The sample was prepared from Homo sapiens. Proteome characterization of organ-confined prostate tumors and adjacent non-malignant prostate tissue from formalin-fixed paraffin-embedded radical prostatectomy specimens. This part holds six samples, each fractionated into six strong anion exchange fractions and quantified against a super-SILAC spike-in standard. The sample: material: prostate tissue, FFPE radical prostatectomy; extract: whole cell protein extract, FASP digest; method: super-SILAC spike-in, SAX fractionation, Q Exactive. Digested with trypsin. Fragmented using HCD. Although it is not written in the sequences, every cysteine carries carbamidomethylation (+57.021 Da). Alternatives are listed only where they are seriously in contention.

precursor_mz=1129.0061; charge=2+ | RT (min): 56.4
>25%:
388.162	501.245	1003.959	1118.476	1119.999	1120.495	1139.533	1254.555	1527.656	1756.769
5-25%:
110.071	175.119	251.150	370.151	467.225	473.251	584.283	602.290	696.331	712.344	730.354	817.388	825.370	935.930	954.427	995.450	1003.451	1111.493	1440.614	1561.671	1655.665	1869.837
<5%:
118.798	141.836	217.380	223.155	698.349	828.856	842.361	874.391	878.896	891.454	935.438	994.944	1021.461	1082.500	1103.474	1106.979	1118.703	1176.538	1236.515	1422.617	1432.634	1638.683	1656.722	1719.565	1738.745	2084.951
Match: SYHITQSGEN[+0.9840]GKEETQYER
Estimated probability: 99%
Mods: deamidation on N10 | Chemical formula: C94H141N27O38 | Theoretical neutral mass: 2255.9931 Da | Bond coverage: 15 of 18 | Protein match: Membrane-bound glycerophospholipid O-acyltransferase 2 (MBOAT2, Q6ZWT7) | Protein positions: 206-224 | Protein's organism: Homo sapiens
Peaks accounted for:
- imm. H, 110.07
- y1, 175.12
- internal-HI-CO, 223.16
- internal-HI, 251.15
- b3-H2O, 370.15
- b3, 388.16
- y3, 467.23
- a4, 473.25
- b4, 501.25
- b5-H2O, 584.28
- b5, 602.29
- y5, 696.33
- b6-H2O, 712.34
- b6, 730.35
- b7, 817.39
- y6, 825.37
- b8, 874.39
- y15²⁺, 878.90
- y16²⁺, 935.44
- y7, 954.43
- y17-H2O²⁺, 994.94
- y17-NH3²⁺, 995.45
- b9, 1003.45
- y17²⁺, 1003.96
- y8, 1082.50
- b10, 1118.48
- parent-H2O²⁺, 1120.00
- parent-NH3²⁺, 1120.50
- y9, 1139.53
- y10, 1254.56
- y12-H2O, 1422.62
- b13, 1432.63
- y12, 1440.61
- y13, 1527.66
- b14, 1561.67
- y14-NH3, 1638.68
- y15-H2O, 1738.75
- y15, 1756.77
- y16, 1869.84